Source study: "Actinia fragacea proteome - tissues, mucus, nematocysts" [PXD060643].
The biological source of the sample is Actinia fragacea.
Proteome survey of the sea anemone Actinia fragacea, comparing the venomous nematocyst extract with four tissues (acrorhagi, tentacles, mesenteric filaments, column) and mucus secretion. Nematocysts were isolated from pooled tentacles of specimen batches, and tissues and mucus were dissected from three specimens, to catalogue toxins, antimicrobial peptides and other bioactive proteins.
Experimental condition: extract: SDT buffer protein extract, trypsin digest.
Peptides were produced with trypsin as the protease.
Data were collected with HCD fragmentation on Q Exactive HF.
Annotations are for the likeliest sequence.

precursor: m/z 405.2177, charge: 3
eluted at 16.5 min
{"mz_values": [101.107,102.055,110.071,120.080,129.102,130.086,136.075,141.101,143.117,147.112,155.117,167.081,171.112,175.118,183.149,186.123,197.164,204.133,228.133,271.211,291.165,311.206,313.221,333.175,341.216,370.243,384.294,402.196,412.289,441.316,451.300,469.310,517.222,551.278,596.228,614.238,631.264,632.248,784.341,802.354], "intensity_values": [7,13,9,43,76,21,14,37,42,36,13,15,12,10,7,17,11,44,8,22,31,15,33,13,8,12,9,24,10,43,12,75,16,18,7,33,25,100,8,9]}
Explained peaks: 147.112 y1 +K; 204.133 y2 +G; 291.165 y3 +S; 517.222 y5 +N(-17.03)E; 632.248 y6 +D; 802.354 y8 +GI; 313.221 b3 +KIA; 412.289 b4 +V; 469.310 b5 +G; 129.102 y1-H2O; 130.086 y1-NH3; 186.123 y2-H2O; 402.196 y4-H2O; 614.238 y6-H2O; 784.341 y8-H2O; 451.300 b5-H2O; 101.107 a1; 384.294 a4; 441.316 a5; 143.117 int(AV-CO); 171.112 int(AV); 228.133 int(AVG); 341.216 int(IAVG); 102.055 Imm-E
Peptide candidates:
#1 KIAVGIDN(-17.03)ESGK (prob. 75%)
Measured neutral mass: 1212.631 Da